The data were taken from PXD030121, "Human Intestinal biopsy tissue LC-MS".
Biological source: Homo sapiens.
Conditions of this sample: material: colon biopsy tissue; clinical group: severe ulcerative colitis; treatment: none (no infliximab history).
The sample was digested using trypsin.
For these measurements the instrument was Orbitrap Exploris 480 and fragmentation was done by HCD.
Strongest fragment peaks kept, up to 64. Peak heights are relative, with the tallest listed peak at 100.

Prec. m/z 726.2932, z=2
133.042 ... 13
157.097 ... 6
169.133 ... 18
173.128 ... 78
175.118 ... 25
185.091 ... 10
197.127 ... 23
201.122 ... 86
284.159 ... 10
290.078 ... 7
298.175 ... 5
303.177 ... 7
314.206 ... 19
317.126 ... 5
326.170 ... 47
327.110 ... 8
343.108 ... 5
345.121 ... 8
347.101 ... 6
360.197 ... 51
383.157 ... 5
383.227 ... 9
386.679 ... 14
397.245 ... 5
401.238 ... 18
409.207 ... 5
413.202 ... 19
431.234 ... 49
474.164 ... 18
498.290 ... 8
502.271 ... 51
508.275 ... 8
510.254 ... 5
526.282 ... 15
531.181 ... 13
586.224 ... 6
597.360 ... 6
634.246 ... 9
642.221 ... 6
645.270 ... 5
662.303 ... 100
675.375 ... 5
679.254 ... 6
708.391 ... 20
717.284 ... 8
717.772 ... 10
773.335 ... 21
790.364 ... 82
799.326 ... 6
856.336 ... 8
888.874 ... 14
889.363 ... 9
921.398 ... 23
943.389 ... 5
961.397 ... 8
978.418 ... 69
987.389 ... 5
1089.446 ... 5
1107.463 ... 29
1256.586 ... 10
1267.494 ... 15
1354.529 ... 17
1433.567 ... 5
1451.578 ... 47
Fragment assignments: 175.118 y1, 303.177 y2, 360.197 y3, 431.234 y4, 502.271 y5, 662.303 y6, 790.364 y7, 921.398 y8, 978.418 y9, 1107.463 y10, 1267.494 y11, 634.246 y11^2, 1354.529 y12, 185.091 b2, 345.121 b3, 474.164 b4, 531.181 b5, 645.270 y6-NH3, 773.335 y7-NH3, 961.397 y9-NH3, 1089.446 y10-H2O, 327.110 b3-H2O, 157.097 a2, 317.126 a3, 717.284 parent-H2O^2, 717.772 parent-NH3^2, 1451.578 parent, 290.078 int(C[Carbamidomethyl]E), 347.101 int(C[Carbamidomethyl]EG), 133.042 Imm-C(cam)
Interpretation: PSC[Carbamidomethyl]EGMQC[Carbamidomethyl]AAGQR
Est. probability: 99%
Mods: carbamidomethylation on C3 and carbamidomethylation on C8
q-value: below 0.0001
Source protein: IgGFc-binding protein (FCGBP, Q9Y6R7)
Measured neutral mass: 1450.572 Da
Stretches of unproven order: none